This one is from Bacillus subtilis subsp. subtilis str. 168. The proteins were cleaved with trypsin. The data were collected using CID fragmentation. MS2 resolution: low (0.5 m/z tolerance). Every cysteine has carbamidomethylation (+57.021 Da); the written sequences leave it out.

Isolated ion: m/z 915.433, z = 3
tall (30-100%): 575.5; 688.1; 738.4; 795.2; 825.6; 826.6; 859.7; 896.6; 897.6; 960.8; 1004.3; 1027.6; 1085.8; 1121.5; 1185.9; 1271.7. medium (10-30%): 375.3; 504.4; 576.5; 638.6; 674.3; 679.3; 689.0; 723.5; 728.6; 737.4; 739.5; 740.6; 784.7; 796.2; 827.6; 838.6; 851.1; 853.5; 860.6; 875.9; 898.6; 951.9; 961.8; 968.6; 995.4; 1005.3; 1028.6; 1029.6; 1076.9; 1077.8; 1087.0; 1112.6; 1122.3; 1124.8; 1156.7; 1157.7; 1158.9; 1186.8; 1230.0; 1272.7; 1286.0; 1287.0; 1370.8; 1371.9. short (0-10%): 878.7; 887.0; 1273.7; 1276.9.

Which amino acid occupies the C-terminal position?
It is arginine (R).

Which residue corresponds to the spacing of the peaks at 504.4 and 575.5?
Here the gap is 71.1, a match for alanine (A) with its residue mass of 71.0.

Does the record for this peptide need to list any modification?
No, none.

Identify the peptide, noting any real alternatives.
VFIHKDQYDEVVDEMASYAESLR
Posterior probability: 99%

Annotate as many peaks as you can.
375.3 -> y3 | 504.4 -> y4 | 575.5 -> y5 | 738.4 -> y6 | 825.6 -> y7 | 896.6 -> y8 | 1027.6 -> y9 | 1156.7 -> y10 | 1271.7 -> y11 | 1370.8 -> y12 | 1124.8 -> y19^2 | 638.6 -> b10^2 | 688.1 -> b11^2 | 737.4 -> b12^2 | 795.2 -> b13^2 | 859.7 -> b14^2 | 960.8 -> b16^2 | 1004.3 -> b17^2 | 1085.8 -> b18^2 | 1121.5 -> b19^2 | 1185.9 -> b20^2 | 1286.0 -> b22^2 | 723.5 -> b6-NH3 | 728.6 -> b12-H2O^2 | 1276.9 -> b22-H2O^2 | 576.5 -> y5 M+1 | 739.5 -> y6 M+1 | 826.6 -> y7 M+1 | 897.6 -> y8 M+1 | 1028.6 -> y9 M+1 | 1157.7 -> y10 M+1 | 1272.7 -> y11 M+1

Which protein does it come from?
Putative aldehyde dehydrogenase DhaS (dhaS, O34660), residues 306 to 328.

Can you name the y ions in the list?
y3, y4, y5, y6, y7, y8, y9, y10, y11, y12 and y19.

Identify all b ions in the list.
b10, b11, b12, b13, b14, b16, b17, b18, b19, b20 and b22.

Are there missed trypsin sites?
1, after K5.